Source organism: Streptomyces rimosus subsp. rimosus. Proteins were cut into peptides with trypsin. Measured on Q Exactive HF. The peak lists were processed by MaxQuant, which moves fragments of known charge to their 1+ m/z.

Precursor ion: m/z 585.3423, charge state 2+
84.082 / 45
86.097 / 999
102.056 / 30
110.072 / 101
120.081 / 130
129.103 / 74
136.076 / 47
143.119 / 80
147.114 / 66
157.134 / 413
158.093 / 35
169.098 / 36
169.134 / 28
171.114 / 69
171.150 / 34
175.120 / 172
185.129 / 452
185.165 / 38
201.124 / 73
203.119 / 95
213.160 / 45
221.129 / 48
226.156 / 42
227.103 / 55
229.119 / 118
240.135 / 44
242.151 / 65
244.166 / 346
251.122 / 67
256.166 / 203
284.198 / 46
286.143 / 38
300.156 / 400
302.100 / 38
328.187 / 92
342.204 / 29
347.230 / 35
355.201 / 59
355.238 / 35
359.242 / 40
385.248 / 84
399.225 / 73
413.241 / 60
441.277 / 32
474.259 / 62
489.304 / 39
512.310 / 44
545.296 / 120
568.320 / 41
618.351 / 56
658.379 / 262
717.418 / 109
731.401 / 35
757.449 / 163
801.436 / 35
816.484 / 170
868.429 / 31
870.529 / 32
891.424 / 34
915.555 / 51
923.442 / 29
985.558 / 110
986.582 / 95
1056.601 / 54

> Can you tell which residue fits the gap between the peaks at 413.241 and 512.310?
The peaks are 99.069 apart, matching valine (V) with residue mass 99.068.

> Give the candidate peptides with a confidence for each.
LADLVIATEPK - very strong

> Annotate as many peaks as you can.
immonium K-NH3: 84.082
immonium L/I: 86.097
immonium E: 102.056
y1-H2O: 129.103
y1: 147.114
a2: 157.134
b2: 185.129
int LV-CO: 185.165
int DL-CO: 201.124
int LV: 213.160
y2-H2O: 226.156
int EP: 227.103
int DL: 229.119
y2: 244.166
int VIA: 284.198
b3: 300.156
int DLV: 328.187
y3-H2O: 355.201
a4: 385.248
int ADLV: 399.225
b4: 413.241
y4: 474.259
b5: 512.310
y5: 545.296
y6: 658.379
y7: 757.449
y8: 870.529
y9: 985.558
y10: 1056.601

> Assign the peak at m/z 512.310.
m/z: 512.310 | Ion: b5 | Description: the first 5 residues (LADLV), charge 1+

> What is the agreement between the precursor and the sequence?
Referenced to the computed m/z of 585.3424, the error is -0.2 ppm.

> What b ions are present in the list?
b2, b3, b4 and b5.